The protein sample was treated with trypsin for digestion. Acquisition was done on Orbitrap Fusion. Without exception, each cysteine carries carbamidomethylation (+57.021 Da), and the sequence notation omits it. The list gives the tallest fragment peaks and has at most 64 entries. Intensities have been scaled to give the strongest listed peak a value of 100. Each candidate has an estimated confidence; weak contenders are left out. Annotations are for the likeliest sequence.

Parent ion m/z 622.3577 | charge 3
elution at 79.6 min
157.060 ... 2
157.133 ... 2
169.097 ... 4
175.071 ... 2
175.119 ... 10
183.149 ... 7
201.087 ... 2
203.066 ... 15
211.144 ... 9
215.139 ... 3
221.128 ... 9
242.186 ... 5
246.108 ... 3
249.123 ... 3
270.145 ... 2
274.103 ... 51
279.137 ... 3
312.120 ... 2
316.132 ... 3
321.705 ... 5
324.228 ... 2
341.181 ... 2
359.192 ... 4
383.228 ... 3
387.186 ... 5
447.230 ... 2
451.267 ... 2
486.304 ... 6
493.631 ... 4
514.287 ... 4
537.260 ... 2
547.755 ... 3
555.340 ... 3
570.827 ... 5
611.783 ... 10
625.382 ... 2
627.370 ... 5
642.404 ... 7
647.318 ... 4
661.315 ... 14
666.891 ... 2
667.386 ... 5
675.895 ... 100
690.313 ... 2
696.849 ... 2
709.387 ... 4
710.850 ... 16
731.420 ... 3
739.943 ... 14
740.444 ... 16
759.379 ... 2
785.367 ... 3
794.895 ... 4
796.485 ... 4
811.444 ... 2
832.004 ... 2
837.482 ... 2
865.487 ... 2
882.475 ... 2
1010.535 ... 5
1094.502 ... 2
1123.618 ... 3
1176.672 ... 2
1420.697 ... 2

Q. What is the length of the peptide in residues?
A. The peptide has 18 residues.

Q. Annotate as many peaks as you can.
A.
175.071  a2
175.119  y1
183.149  int(PL-CO)
203.066  b2
211.144  int(PL)
215.139  int(LT)
242.186  int(LK)
246.108  a3
274.103  b3
321.705  y5(2+)
324.228  int(PLI)
359.192  a4
387.186  b4
486.304  y4
514.287  y10(2+)
570.827  y11(2+)
625.382  y5-NH3
627.370  y12(2+)
642.404  y5
666.891  y13-H2O(2+)
667.386  y13-NH3(2+)
675.895  y13(2+)
739.943  y14(2+)
740.444  y14(2+)+i
796.485  y15(2+)
811.444  y7-NH3
832.004  y16(2+)
882.475  y8-NH3
1010.535  y10-NH3
1123.618  y11-NH3

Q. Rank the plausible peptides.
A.
  SDALKPLIGAAADRPLTR (firm)
Likely interfering peptide: TFADGHRPPDQVVPAM(ox)L [z=3] - b2 249.123, y2 279.137, y4 447.230, b7 785.367, b10 1094.502, b13 1420.697